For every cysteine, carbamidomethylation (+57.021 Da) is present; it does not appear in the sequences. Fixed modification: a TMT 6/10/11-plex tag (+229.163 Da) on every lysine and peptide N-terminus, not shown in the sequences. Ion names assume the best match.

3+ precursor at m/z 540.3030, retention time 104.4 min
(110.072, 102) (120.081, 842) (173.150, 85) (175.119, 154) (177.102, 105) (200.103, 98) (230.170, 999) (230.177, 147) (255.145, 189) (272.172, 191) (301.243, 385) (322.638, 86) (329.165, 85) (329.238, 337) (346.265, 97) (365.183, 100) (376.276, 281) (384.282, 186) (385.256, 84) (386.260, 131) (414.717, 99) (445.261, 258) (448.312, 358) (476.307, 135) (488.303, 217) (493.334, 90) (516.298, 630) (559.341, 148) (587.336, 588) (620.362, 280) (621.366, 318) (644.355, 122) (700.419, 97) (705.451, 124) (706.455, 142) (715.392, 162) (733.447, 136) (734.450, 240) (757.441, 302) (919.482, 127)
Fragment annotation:
- 120.081: immonium F
- 175.119: y1
- 200.103: int(AQ)
- 230.170: whole tag
- 255.145: y2-NH3
- 272.172: y2
- 385.256: y3
- 445.261: b2
- 488.303: a3
- 516.298: b3
- 559.341: a4
- 587.336: b4
- 644.355: y5
- 700.419: b5
- 715.392: y6
- 757.441: b6
- 919.482: y8
Possible sequences:
1. TNAALGFAQMLPR - 0.99
Molecular formula: C69[13C]4H120N19[15N]O19S; Calculated mass: 1617.8864 Da; Intensity explained: 56%; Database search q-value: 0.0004; Source protein: Mitochondrial inner membrane m-AAA protease component paraplegin (SPG7, Q9UQ90); Residues: 600-612; Species: Homo sapiens; Neutral mass: 1617.887 Da; Order not fixed by the main ion series: T1-N2, Q9-M10

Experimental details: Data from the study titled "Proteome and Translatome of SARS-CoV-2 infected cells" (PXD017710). This one is from Homo sapiens. Sample details: run type: fraction series; material: cells; fraction: 8. Peptides were generated by digestion with trypsin. Instrument used: Q Exactive HF. Fragmentation used: HCD.